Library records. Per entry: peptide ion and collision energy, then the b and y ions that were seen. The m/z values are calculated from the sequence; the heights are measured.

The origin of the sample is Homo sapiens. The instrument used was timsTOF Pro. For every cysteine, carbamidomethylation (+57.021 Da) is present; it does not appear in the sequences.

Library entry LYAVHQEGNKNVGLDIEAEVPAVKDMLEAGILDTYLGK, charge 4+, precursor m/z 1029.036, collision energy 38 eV
204.134	590 <y2>
480.282	316 <y4>
581.329	556 <y5>
627.815	598 <b11(2+)>
705.860	1000 <b13(2+)>
819.915	649 <b15(2+)>
841.420	915 <b7>
876.457	692 <b16(2+)>
883.474	539 <y16(2+)>
898.442	359 <b8>
940.979	744 <b17(2+)>
967.519	1000 <y18(2+)>
976.497	188 <b18(2+)>
979.546	385 <y9>
1050.583	470 <y10>
1081.574	846 <y20(2+)>
1090.553	649 <b20(2+)>
1117.093	624 <y21(2+)>
1224.132	778 <b23(2+)>
1467.755	487 <b27(2+)>
1538.777	291 <y14>

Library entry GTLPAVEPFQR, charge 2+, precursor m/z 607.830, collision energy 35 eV
303.178	662 <y2>
369.213	550 <b4>
440.250	73 <b5>
547.299	589 <y4>
668.361	377 <b7>
676.341	1000 <y5>
775.410	715 <y6>
846.447	450 <y7>
943.500	656 <y8>

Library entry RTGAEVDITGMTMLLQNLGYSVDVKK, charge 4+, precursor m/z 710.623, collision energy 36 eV
365.180	610 <b7(2+)>
374.276	395 <y3>
472.246	872 <b9(2+)>
489.303	541 <y4>
500.757	918 <b10(2+)>
504.790	523 <y9(2+)>
515.257	837 <b5>
561.811	518 <y10(2+)>
566.277	715 <b11(2+)>
588.372	70 <y5>
614.326	366 <b6>
675.404	453 <y6>
682.321	523 <b13(2+)>
682.383	401 <y12(2+)>
729.353	1000 <b7>
738.925	552 <y13(2+)>
804.445	727 <y14(2+)>
838.467	186 <y7>
842.437	192 <b8>
854.969	535 <y15(2+)>
895.488	901 <y8>
920.489	343 <y16(2+)>
943.484	52 <b9>
949.000	238 <y17(2+)>
999.524	262 <y18(2+)>
1000.506	518 <b10>
1001.508	343 <b19(2+)>
1008.572	500 <y9>
1122.615	360 <y10>
1131.546	145 <b11>
1250.674	291 <y11>
1363.758	262 <y12>
1607.883	302 <y14>

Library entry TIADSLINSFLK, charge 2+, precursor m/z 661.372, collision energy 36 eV
401.203	1000 <b4>
494.297	832 <y4>
608.340	206 <y5>
721.424	308 <y6>
834.508	589 <y7>
921.540	168 <y8>
1036.567	832 <y9>
1107.604	991 <y10>

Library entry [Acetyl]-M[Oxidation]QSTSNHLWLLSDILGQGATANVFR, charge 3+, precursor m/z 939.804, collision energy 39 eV
322.187	652 <y2>
510.765	948 <y10(2+)>
535.299	645 <y4>
572.248	437 <b9(2+)>
606.336	629 <y5>
628.790	696 <b10(2+)>
685.332	481 <b11(2+)>
707.383	496 <y6>
728.848	1000 <b12(2+)>
786.362	296 <b13(2+)>
835.442	89 <y8>
957.409	548 <b8>
963.501	355 <y9>
1020.496	696 <b18(2+)>
1020.522	511 <y10>
1133.606	333 <y11>
1143.489	67 <b9>
1246.690	378 <y12>
1571.716	200 <b13>

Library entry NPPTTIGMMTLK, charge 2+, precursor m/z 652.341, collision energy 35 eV
361.245	486 <y3>
492.285	771 <y4>
624.335	707 <b6>
680.347	1000 <y6>
681.357	468 <b7>
793.431	596 <y7>
894.479	266 <y8>
995.526	367 <y9>
1092.579	651 <y10>

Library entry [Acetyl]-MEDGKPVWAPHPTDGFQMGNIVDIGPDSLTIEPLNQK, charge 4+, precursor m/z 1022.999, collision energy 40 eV
502.298	366 <y4>
599.351	604 <y5>
603.244	687 <b5>
677.864	702 <y12(2+)>
706.375	1000 <y13(2+)>
728.394	425 <y6>
841.478	336 <y7>
942.525	470 <y8>
968.438	896 <b17(2+)>
1012.039	649 <y19(2+)>
1119.491	552 <b20(2+)>
1354.721	172 <y12>

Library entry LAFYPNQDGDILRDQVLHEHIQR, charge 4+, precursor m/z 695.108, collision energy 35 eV
466.757	1000 <y7(2+)>
553.320	702 <y4>
682.363	126 <y5>
819.422	411 <y6>
828.968	755 <y13(2+)>
914.992	762 <y15(2+)>
932.506	73 <y7>
1036.535	517 <y17(2+)>
1093.557	749 <y18(2+)>
1142.083	318 <y19(2+)>

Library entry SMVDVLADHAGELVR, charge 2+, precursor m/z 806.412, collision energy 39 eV
219.080	1000 <b2>
433.175	667 <b4>
516.314	444 <y4>
532.244	950 <b5>
573.336	293 <y5>
644.373	838 <y6>
645.328	828 <b6>
781.432	737 <y7>
831.392	970 <b8>
896.458	505 <y8>
967.496	525 <y9>
1039.488	212 <b10>
1080.580	636 <y10>
1294.675	677 <y12>
1393.743	606 <y13>
1437.704	636 <b14>

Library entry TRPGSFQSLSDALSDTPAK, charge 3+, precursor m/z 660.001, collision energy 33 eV
315.203	683 <y3>
323.669	905 <b6(2+)>
416.250	514 <y4>
487.756	216 <b9(2+)>
499.262	797 <b5>
531.272	683 <b10(2+)>
531.277	919 <y5>
618.309	142 <y6>
624.304	324 <b12(2+)>
646.331	1000 <b6>
666.836	696 <y13(2+)>
731.393	655 <y7>
774.389	514 <b7>
802.430	567 <y8>
861.421	412 <b8>
916.445	142 <b18(2+)>
917.457	338 <y9>
974.505	169 <b9>
1004.490	250 <y10>
1176.564	473 <b11>
1204.606	230 <y12>

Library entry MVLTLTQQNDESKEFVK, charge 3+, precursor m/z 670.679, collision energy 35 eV
231.116	1000 <b2>
522.292	772 <y4>
726.852	778 <y12(2+)>
737.419	356 <y6>
833.918	597 <y14(2+)>
866.462	436 <y7>
890.460	503 <y15(2+)>
981.489	853 <y8>
1095.532	463 <y9>
1223.590	383 <y10>

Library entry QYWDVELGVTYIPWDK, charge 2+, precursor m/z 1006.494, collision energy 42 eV
292.129	1000 <b2>
478.208	602 <b3>
545.272	636 <y4>
593.235	652 <b4>
692.304	475 <b5>
821.346	424 <b6>
922.467	737 <y7>
934.430	85 <b7>
991.452	627 <b8>
1078.557	407 <y9>
1090.520	169 <b9>
1191.568	390 <b10>
1191.641	424 <y10>
1320.683	195 <y11>

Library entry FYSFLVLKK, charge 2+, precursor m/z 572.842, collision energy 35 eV
275.208	654 <y2>
311.139	908 <b2>
388.292	615 <y3>
398.171	485 <b3>
487.360	485 <y4>
545.239	615 <b4>
600.444	569 <y5>
747.513	754 <y6>
834.545	1000 <y7>
997.608	423 <y8>

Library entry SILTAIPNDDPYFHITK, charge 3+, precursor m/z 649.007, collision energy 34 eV
415.255	191 <b4>
498.303	507 <y4>
599.376	294 <b6>
645.372	456 <y5>
673.822	1000 <y11(2+)>
730.364	632 <y12(2+)>
905.488	588 <y7>
1020.515	81 <y8>
1137.579	66 <b11>
1249.585	228 <y10>
1346.638	412 <y11>